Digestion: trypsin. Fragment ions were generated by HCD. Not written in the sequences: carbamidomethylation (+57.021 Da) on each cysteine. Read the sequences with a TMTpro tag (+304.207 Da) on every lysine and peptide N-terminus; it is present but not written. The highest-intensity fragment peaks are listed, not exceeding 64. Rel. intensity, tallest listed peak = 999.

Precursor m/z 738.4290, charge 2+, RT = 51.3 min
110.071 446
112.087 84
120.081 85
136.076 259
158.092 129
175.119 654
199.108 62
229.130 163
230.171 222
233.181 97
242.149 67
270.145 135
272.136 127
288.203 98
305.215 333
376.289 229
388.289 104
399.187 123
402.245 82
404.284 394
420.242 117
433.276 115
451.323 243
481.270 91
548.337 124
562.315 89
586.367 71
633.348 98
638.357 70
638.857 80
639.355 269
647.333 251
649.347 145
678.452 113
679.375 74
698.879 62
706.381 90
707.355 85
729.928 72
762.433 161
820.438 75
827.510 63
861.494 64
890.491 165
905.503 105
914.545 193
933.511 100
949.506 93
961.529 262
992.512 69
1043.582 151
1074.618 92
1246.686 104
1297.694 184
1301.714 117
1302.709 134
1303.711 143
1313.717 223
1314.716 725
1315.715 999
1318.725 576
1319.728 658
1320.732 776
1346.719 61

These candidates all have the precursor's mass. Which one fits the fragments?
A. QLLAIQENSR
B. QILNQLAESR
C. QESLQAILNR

Choose C, QESLQAILNR.

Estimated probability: 0.99
Fragment ions:
immonium R-17: 112.087
y1-17: 158.092
y1: 175.119
y2-17: 272.136
whole tag: 305.215
y3: 402.245
b1: 433.276
b2: 562.315
y5: 586.367
b3: 649.347
b4: 762.433
y7: 827.510
b5: 890.491
y8: 914.545
b6: 961.529
y9: 1043.582
b7: 1074.618